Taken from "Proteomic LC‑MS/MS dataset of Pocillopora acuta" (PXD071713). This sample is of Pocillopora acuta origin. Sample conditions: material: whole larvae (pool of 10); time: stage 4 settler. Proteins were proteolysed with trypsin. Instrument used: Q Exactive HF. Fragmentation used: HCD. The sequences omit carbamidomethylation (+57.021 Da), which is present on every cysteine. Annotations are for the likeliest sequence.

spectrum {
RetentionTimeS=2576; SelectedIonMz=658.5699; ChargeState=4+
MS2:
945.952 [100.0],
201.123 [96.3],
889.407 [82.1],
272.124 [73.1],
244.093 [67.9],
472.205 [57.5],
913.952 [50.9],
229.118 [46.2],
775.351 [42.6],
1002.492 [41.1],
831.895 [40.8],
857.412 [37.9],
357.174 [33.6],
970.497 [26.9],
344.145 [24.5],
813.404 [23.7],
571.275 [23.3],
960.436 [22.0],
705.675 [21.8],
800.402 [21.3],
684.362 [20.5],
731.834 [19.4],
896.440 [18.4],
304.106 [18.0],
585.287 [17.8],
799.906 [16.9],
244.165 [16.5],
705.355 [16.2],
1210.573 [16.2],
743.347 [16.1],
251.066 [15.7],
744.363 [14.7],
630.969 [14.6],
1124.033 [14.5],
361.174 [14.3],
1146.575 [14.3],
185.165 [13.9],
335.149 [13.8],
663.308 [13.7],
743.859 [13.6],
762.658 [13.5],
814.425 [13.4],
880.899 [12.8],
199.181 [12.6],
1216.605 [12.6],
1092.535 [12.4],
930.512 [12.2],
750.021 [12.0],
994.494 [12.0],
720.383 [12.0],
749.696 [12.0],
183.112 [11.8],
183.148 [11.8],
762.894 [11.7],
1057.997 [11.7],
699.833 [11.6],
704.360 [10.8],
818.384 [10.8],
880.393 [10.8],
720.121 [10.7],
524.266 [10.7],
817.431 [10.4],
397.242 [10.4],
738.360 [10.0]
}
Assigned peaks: y(2) = 335.149, y(3) = 472.205, y(4) = 571.275, y(5) = 684.362, y(6) = 813.404, y(7) = 960.436, y(9) = 1210.573, y(10)^2 = 663.308, y(11)^2 = 731.834, y(12)^2 = 775.351, y(13)^2 = 831.895, y(14)^2 = 889.407, y(15)^2 = 945.952, y(15)^3 = 630.969, y(16)^2 = 1002.492, y(18)^2 = 1124.033, y(18)^3 = 749.696, b(3) = 272.124, y(7)-CH4SO = 896.440, y(9)-CH4SO = 1146.575, y(11)-CH4SO^2 = 699.833, y(14)-CH4SO^2 = 857.412, y(14)-H2O^2 = 880.393, y(14)-NH3^2 = 880.899, y(15)-CH4SO^2 = 913.952, y(16)-CH4SO^2 = 970.497, y(17)-NH3^2 = 1057.997, int(LS-H2O) = 183.112, int(LS) = 201.123, int(DL) = 229.118, int(DQ) = 244.093, int(DLD) = 344.145, int(LDQ) = 357.174
Candidates: {"GVDLDQLLDLSHDHLM(+15.99)ELVHCR": 0.99}
Modified residues: oxidation on M16; Bonds covered: 16 of 21; Residues whose order the peaks leave open: G1-D3, D5-Q6, H14-L15, C21-R22